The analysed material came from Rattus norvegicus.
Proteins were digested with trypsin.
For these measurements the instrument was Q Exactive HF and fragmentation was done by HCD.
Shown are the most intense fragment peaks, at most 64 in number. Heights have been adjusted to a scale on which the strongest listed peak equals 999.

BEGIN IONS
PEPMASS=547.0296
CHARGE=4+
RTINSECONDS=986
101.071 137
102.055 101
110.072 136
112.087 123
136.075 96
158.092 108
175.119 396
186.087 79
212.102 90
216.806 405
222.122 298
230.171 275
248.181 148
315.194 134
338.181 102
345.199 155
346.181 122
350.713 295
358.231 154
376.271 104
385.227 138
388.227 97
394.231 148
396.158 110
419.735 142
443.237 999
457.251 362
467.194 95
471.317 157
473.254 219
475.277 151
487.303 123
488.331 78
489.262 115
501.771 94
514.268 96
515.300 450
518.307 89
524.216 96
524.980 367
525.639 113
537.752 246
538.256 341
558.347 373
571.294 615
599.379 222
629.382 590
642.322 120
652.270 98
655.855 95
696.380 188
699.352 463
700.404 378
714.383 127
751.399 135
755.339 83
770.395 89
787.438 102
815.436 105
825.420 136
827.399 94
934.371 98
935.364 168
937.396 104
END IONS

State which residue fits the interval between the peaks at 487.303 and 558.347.
A gap of 71.044 fits alanine (A), residue mass 71.037.

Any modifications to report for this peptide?
Yes, list a TMT 6/10/11-plex tag on the N-terminus.

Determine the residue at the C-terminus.
Residue: arginine (R).

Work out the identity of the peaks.
112.09: imm. R-NH3; 158.09: y1-NH3; 175.12: y1; 186.09: int. AGG; 212.10: int. PGG; 222.12: y5^2+; 230.17: cleaved tag; 346.18: y4; 443.24: y5; 487.30: b3; 514.27: y6; 558.35: b4; 571.29: y7; 629.38: b5; 642.32: y8; 699.35: y9; 770.40: y10; 787.44: b7; 827.40: y11

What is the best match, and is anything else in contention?
[+229.1629]-GTVAAASSGAAGGGGGGAGAGAPGGGR - 0.99